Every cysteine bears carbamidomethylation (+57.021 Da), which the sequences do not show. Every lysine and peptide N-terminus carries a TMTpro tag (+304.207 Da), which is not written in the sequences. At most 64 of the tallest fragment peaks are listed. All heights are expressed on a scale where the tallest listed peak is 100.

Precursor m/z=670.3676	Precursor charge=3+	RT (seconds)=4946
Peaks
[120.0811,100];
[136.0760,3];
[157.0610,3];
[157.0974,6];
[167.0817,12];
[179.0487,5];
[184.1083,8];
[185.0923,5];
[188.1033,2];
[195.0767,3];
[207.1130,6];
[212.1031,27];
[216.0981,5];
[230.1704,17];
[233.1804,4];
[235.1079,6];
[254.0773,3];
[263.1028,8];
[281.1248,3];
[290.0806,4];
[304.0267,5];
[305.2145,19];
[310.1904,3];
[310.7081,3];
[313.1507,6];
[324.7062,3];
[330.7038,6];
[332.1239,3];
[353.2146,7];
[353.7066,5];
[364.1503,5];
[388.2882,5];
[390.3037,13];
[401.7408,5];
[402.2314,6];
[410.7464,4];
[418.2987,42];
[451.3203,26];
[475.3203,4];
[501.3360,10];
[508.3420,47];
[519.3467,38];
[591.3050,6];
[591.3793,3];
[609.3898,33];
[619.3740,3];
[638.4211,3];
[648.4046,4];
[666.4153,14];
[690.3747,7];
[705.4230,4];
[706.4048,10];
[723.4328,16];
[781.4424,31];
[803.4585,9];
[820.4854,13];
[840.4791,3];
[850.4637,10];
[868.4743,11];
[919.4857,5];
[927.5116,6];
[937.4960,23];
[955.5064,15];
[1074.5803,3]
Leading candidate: LTFDSSFSPNTGK
P(correct): 0.99
Modifications: only the fixed ones | Calculated mass: 2008.0763 Da | Error: +2.3 ppm | Explained intensity: 86% | Backbone bonds with an ion: 11 of 12 | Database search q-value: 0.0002 | Species: Rattus norvegicus | Residues whose order the peaks leave open: F7-S8
Fragment annotation: 451.3203 y(1), 508.3420 y(2), 609.3898 y(3), 723.4328 y(4), 820.4854 y(5), 410.7464 y(5)++, 418.2987 b(1), 519.3467 b(2), 666.4153 b(3), 781.4424 b(4), 868.4743 b(5), 955.5064 b(6), 591.3793 y(3)-H2O, 705.4230 y(4)-H2O, 706.4048 y(4)-NH3, 353.2146 y(4)-H2O++, 353.7066 y(4)-NH3++, 803.4585 y(5)-NH3, 401.7408 y(5)-H2O++, 402.2314 y(5)-NH3++, 501.3360 b(2)-H2O, 648.4046 b(3)-H2O, 850.4637 b(5)-H2O, 937.4960 b(6)-H2O, 390.3037 a(1), 638.4211 a(3), 840.4791 a(5), 927.5116 a(6), 157.0974 int. SP-CO, 167.0817 int. SP-H2O, 184.1083 int. PN-CO, 185.0923 int. SP, 188.1033 int. NT-CO, 207.1130 int. SF-CO, 212.1031 int. PN, 216.0981 int. NT, 235.1079 int. SF, 263.1028 int. FD, 313.1507 int. PNT, 364.1503 int. TFD, 120.0811 imm. F, 305.2145 intact tag

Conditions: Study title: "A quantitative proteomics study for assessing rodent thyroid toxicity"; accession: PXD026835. organism=Rattus norvegicus. Tissue lysed in RIPA buffer with inhibitors; SP3 digestion with trypsin; TMTpro 16-plex labelling; two fractions; nano-LC (UltiMate 3000, NanoMate ESI) on Q Exactive HF, top-15 data-dependent acquisition. Experimental condition: strain: Wistar (RjHan:WI), male; material: liver; fraction: 1. The protein sample was treated with trypsin for digestion. Fragment spectra were generated by HCD and measured on Q Exactive HF.